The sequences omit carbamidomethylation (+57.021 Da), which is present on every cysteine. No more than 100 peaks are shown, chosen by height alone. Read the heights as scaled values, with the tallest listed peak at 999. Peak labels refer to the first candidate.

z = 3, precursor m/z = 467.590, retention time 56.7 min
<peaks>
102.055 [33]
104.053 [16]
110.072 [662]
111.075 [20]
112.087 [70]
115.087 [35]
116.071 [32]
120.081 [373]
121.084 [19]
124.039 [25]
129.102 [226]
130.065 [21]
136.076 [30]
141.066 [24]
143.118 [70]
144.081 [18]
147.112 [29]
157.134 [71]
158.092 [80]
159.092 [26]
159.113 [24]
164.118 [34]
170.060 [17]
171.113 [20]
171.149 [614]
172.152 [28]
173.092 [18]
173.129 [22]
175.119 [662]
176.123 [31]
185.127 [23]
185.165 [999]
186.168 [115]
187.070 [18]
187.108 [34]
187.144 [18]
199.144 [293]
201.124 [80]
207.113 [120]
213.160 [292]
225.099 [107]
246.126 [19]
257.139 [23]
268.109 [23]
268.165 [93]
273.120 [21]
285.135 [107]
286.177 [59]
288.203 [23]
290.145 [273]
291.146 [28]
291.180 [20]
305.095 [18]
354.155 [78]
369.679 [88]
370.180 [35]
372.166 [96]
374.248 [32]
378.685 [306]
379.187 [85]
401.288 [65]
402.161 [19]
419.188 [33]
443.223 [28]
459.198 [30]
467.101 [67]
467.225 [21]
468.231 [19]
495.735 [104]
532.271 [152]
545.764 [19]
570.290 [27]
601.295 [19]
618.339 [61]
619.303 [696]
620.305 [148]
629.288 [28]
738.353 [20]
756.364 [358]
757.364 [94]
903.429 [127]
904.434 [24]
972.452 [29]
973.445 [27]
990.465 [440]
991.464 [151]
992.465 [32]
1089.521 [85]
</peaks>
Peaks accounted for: 102.055 -> immonium E, 110.072 -> immonium H, 111.075 -> immonium H M+1, 112.087 -> immonium R-NH3, 120.081 -> immonium F, 121.084 -> immonium F M+1, 158.092 -> y1-NH3, 159.113 -> internal VS-CO, 171.149 -> internal VV-CO, 172.152 -> internal VV-CO M+1, 173.129 -> internal SL-CO, 175.119 -> y1, 176.123 -> y1 M+1, 185.165 -> a2, 186.168 -> a2 M+1, 187.108 -> internal VS, 199.144 -> internal VV, 201.124 -> internal SL, 213.160 -> b2, 225.099 -> internal HS, 257.139 -> internal FH-CO, 268.165 -> internal VVS-H2O, 273.120 -> y2-NH3, 285.135 -> internal FH, 286.177 -> internal VVS, 290.145 -> y2, 291.146 -> y2 M+1, 354.155 -> internal SFH-H2O, 369.679 -> y6-H2O 2+, 370.180 -> y6-H2O 2+ M+1, 372.166 -> internal SFH, 378.685 -> y6 2+, 379.187 -> y6 2+ M+1, 402.161 -> y3-NH3, 419.188 -> y3, 459.198 -> internal SFHS, 467.225 -> internal HSLE, 495.735 -> y8 2+, 532.271 -> y4, 601.295 -> y5-H2O, 619.303 -> y5, 620.305 -> y5 M+1, 738.353 -> y6-H2O, 756.364 -> y6, 757.364 -> y6 M+1, 903.429 -> y7, 904.434 -> y7 M+1, 972.452 -> y8-H2O, 990.465 -> y8, 991.464 -> y8 M+1, 992.465 -> y8 M+2, 1089.521 -> y9
Putative peptide: LVVVSFHSLEDR
How sure: very high
Molecular formula: C63H101N17O19 | Theoretical neutral mass: 1399.7460 Da | Bonds covered: 10 of 11 | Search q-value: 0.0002 | Stretches of unproven order: L1-V2

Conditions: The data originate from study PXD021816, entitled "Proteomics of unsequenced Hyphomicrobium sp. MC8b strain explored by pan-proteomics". The analysed material came from Hyphomicrobium sp. MC8b. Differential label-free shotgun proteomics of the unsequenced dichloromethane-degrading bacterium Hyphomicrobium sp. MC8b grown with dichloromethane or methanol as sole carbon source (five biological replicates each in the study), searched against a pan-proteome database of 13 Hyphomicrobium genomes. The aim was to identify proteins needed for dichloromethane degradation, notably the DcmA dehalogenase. Conditions of this sample: strain: MC8b; material: cells; medium: mineral minimal medium; time: exponential phase; genome: PRJEB40967. Digestion protease: trypsin. Spectra were acquired on Q Exactive HF.